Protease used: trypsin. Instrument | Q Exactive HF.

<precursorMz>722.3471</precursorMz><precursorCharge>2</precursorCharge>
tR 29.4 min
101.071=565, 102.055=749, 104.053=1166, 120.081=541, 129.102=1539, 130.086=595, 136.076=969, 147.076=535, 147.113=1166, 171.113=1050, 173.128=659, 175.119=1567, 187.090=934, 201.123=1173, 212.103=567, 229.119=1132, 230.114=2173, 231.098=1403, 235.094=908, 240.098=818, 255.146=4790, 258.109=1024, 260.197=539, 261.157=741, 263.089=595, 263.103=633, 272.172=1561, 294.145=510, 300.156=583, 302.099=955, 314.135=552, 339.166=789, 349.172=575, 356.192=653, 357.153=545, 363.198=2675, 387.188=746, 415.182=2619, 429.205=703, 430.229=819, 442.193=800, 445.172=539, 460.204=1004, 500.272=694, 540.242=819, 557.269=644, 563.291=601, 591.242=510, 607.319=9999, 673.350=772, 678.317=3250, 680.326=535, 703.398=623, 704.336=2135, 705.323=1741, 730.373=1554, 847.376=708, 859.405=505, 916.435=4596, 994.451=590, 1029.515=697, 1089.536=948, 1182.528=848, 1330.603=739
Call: IGEDIGEGPSNVEK - high
Modifications: none
Calculated mass: 1442.6889 Da
Matched intensity: 23%
Bond coverage: 9 of 13
Fragment matches:
101.071=565 <unknown>, 102.055=749 <E immonium>, 104.053=1166 <unknown>, 120.081=541 <unknown>, 129.102=1539 <y1-18>, 130.086=595 <y1-17>, 136.076=969 <unknown>, 147.076=535 <unknown>, 147.113=1166 <y1>, 171.113=1050 <b2>, 173.128=659 <unknown>, 175.119=1567 <unknown>, 187.090=934 <unknown>, 201.123=1173 <unknown>, 212.103=567 <unknown>, 229.119=1132 <unknown>, 230.114=2173 <unknown>, 231.098=1403 <unknown>, 235.094=908 <unknown>, 240.098=818 <unknown>, 255.146=4790 <unknown>, 258.109=1024 <unknown>, 260.197=539 <unknown>, 261.157=741 <unknown>, 263.089=595 <unknown>, 263.103=633 <unknown>, 272.172=1561 <unknown>, 294.145=510 <unknown>, 300.156=583 <b3>, 302.099=955 <unknown>, 314.135=552 <unknown>, 339.166=789 <unknown>, 349.172=575 <unknown>, 356.192=653 <unknown>, 357.153=545 <unknown>, 363.198=2675 <unknown>, 387.188=746 <a4>, 415.182=2619 <b4>, 429.205=703 <unknown>, 430.229=819 <unknown>, 442.193=800 <unknown>, 445.172=539 <unknown>, 460.204=1004 <unknown>, 500.272=694 <unknown>, 540.242=819 <unknown>, 557.269=644 <unknown>, 563.291=601 <unknown>, 591.242=510 <unknown>, 607.319=9999 <unknown>, 673.350=772 <y6>, 678.317=3250 <unknown>, 680.326=535 <unknown>, 703.398=623 <unknown>, 704.336=2135 <unknown>, 705.323=1741 <unknown>, 730.373=1554 <y7>, 847.376=708 <unknown>, 859.405=505 <y8>, 916.435=4596 <y9>, 994.451=590 <unknown>, 1029.515=697 <y10>, 1089.536=948 <unknown>, 1182.528=848 <unknown>, 1330.603=739 <y13>